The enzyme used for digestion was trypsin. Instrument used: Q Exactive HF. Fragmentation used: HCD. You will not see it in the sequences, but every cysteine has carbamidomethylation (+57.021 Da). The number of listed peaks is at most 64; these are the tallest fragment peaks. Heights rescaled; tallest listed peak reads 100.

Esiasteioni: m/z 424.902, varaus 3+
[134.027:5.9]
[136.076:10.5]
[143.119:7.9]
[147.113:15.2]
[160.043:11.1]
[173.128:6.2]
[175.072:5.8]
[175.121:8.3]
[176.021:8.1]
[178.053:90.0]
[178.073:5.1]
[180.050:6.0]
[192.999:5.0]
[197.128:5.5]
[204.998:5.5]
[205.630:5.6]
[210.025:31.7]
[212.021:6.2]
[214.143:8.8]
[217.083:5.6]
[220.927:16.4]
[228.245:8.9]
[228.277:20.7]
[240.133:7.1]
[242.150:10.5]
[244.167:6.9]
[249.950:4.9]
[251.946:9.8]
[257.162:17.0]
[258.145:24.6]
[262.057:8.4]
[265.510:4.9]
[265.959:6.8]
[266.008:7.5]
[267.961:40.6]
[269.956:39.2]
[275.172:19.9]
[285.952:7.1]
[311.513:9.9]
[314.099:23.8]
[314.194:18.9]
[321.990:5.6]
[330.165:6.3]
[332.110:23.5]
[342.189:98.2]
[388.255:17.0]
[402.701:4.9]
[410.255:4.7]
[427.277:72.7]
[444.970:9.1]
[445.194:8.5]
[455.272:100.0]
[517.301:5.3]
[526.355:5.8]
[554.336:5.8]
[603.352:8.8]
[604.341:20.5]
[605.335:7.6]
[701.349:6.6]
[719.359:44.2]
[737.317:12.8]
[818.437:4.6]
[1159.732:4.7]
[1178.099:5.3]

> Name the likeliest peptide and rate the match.
RGQIVDSEIQK
Match probability: 99%

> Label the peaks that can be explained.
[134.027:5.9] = none
[136.076:10.5] = none
[143.119:7.9] = none
[147.113:15.2] = y1
[160.043:11.1] = none
[173.128:6.2] = none
[175.072:5.8] = none
[175.121:8.3] = none
[176.021:8.1] = none
[178.053:90.0] = none
[178.073:5.1] = none
[180.050:6.0] = none
[192.999:5.0] = none
[197.128:5.5] = none
[204.998:5.5] = none
[205.630:5.6] = none
[210.025:31.7] = none
[212.021:6.2] = none
[214.143:8.8] = none
[217.083:5.6] = none
[220.927:16.4] = none
[228.245:8.9] = none
[228.277:20.7] = none
[240.133:7.1] = none
[242.150:10.5] = none
[244.167:6.9] = none
[249.950:4.9] = none
[251.946:9.8] = none
[257.162:17.0] = y2-H2O
[258.145:24.6] = y2-NH3
[262.057:8.4] = none
[265.510:4.9] = none
[265.959:6.8] = none
[266.008:7.5] = none
[267.961:40.6] = none
[269.956:39.2] = none
[275.172:19.9] = y2
[285.952:7.1] = none
[311.513:9.9] = none
[314.099:23.8] = internal DSE-H2O
[314.194:18.9] = a3
[321.990:5.6] = none
[330.165:6.3] = internal SEI
[332.110:23.5] = internal DSE
[342.189:98.2] = b3
[388.255:17.0] = y3
[402.701:4.9] = none
[410.255:4.7] = none
[427.277:72.7] = a4
[444.970:9.1] = none
[445.194:8.5] = internal DSEI
[455.272:100.0] = b4
[517.301:5.3] = y4
[526.355:5.8] = none
[554.336:5.8] = b5
[603.352:8.8] = none
[604.341:20.5] = none
[605.335:7.6] = none
[701.349:6.6] = y6-H2O
[719.359:44.2] = y6
[737.317:12.8] = none
[818.437:4.6] = y7
[1159.732:4.7] = none
[1178.099:5.3] = none

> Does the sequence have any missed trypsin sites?
1, on the C-terminal side of R1.